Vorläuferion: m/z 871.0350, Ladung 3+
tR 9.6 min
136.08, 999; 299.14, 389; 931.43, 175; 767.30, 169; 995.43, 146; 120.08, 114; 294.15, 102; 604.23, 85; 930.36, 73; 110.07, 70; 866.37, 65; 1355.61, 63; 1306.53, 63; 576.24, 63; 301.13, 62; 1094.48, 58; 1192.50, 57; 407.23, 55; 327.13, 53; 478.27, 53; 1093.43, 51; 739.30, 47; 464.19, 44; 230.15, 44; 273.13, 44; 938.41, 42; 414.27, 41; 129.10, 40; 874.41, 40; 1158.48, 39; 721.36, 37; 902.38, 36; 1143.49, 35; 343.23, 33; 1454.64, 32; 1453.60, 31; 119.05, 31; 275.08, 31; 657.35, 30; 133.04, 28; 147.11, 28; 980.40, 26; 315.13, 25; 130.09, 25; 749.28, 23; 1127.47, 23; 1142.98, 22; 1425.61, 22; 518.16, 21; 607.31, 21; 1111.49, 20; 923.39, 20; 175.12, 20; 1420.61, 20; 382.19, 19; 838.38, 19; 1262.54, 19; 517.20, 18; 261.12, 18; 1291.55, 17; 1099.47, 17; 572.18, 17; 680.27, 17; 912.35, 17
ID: YYSSEYHYVGGFYGGC(+57.02)NEALM(+15.99)K [high]
Formula: C118H159N27O37S2 | Precursor neutral mass: 2610.083 Da
Peak annotations: 110.07: immonium H, 120.08: immonium F, 129.10: y1-18, 130.09: y1-17, 133.04: immonium C(cam), 136.08: immonium Y, 147.11: y1, 230.15: y2-64, 261.12: int(LM(+15.99)), 273.13: int(YH-28), 275.08: int(C(+57.02)N), 294.15: y2, 299.14: a2, 301.13: int(YH), 315.13: int(NEA), 327.13: b2, 343.23: y3-64, 407.23: y3, 414.27: y4-64, 464.19: int(YHY), 478.27: y4, 517.20: int(SEYH), 607.31: y5, 657.35: y6-64, 721.36: y6, 874.41: y8-64, 912.35: b7-18, 930.36: b7, 931.43: y9-64, 938.41: y8, 995.43: y9, 1093.43: b8, 1099.47: y19^2, 1142.98: y20^2, 1158.48: y10, 1192.50: b9, 1306.53: b11, 1355.61: y13-64, 1425.61: a12, 1453.60: b12

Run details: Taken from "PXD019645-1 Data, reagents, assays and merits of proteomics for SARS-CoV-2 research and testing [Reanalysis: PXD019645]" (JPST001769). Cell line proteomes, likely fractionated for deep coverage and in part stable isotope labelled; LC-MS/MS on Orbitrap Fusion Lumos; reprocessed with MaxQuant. The proteins underwent trypsin digestion. Tandem mass spectra were obtained on Orbitrap Fusion Lumos.